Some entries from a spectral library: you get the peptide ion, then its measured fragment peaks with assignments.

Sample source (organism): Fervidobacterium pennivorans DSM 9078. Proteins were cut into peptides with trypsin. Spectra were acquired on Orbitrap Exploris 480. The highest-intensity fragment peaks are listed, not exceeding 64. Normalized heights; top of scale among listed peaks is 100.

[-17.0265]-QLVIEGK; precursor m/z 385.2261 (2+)
120.081: 98.0
129.066: 4.5
129.102: 48.1 (y1-H2O)
130.086: 16.3 (y1-NH3)
136.076: 12.4
141.066: 4.0
141.102: 3.1
143.081: 22.6
147.113: 31.0 (y1)
157.133: 12.1
171.113: 3.5
173.092: 3.0
173.128: 2.9
175.119: 8.9
183.076: 4.8
183.149: 2.9
185.129: 11.3
185.164: 34.7 (LV-CO internal)
186.124: 16.8 (y2-H2O)
187.107: 3.5 (y2-NH3)
187.144: 3.4
191.118: 3.1
197.128: 60.7 (a2)
201.087: 9.3
201.124: 3.4
204.134: 100.0 (y2)
211.144: 16.4
213.160: 13.1 (LV internal)
215.139: 16.0 (IE-CO internal)
225.123: 14.0 (b2)
226.558: 24.0
228.171: 3.3
229.118: 3.1
230.078: 5.0
231.148: 3.6
233.165: 10.2
238.155: 8.2
243.134: 31.9 (IE internal)
244.133: 3.1
254.113: 3.8
256.165: 31.3
272.124: 12.6
273.167: 6.6 (y5^2)
285.160: 6.6
294.180: 5.3
296.159: 3.3
296.197: 13.1 (a3)
313.234: 3.0
314.171: 8.4
315.166: 79.7 (y3-H2O)
324.193: 13.9 (b3)
333.176: 75.0 (y3)
357.213: 3.8
380.192: 2.8
409.279: 2.9
410.232: 4.1
446.261: 74.1 (y4)
506.272: 5.3
507.275: 7.4
508.268: 5.6
545.329: 26.4 (y5)
557.288: 5.7
621.307: 3.5
655.321: 2.7
Match confidence: 99%

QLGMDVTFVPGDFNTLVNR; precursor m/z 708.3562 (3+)
120.081: 100.0 (immonium F)
129.102: 42.7
130.065: 7.1
136.075: 22.9
143.118: 9.0 (LG-CO internal)
147.113: 11.3
155.081: 15.6 (PG internal)
169.133: 8.4 (VP-CO internal)
171.112: 7.5 (LG internal)
175.119: 14.2 (y1)
183.076: 8.6
183.149: 6.3
197.128: 15.6 (VP internal)
200.103: 44.3
201.125: 7.7
214.155: 7.8 (a2)
215.138: 14.3 (TL internal)
225.123: 7.3 (b2-NH3)
226.561: 21.7
242.149: 9.5 (b2)
243.132: 6.7
249.122: 6.3 (TF internal)
270.108: 20.6 (PGD internal)
304.095: 6.8 (GMD internal)
313.187: 7.5
337.187: 6.0
366.177: 6.1
388.230: 5.9 (y3)
389.179: 6.7
417.174: 7.4 (PGDF internal)
474.248: 23.0
510.328: 8.4
513.248: 5.5
528.209: 8.9 (b5-NH3)
557.785: 52.9 (y10-H2O^2)
566.791: 5.6 (y10^2)
584.350: 30.7 (y5-H2O)
661.430: 5.5
691.311: 6.2
698.392: 20.4 (y6-H2O)
699.404: 9.1
710.315: 9.5
716.413: 8.9 (y6)
727.341: 18.1 (b7-H2O)
745.347: 7.7 (b7)
760.497: 7.3
829.383: 5.6
845.462: 21.3 (y7-H2O)
863.467: 6.9 (y7)
873.578: 8.9
874.400: 8.5 (b8-H2O)
892.417: 6.0 (b8)
930.434: 11.3
940.415: 7.6
960.493: 9.6 (y8-H2O)
974.635: 16.9
1017.510: 21.9 (y9-H2O)
1035.516: 6.2 (y9)
1043.521: 6.5
1102.685: 15.6
1114.562: 70.6 (y10-H2O)
1132.570: 22.9 (y10)
1215.771: 11.3
1216.768: 12.8
Match confidence: 99%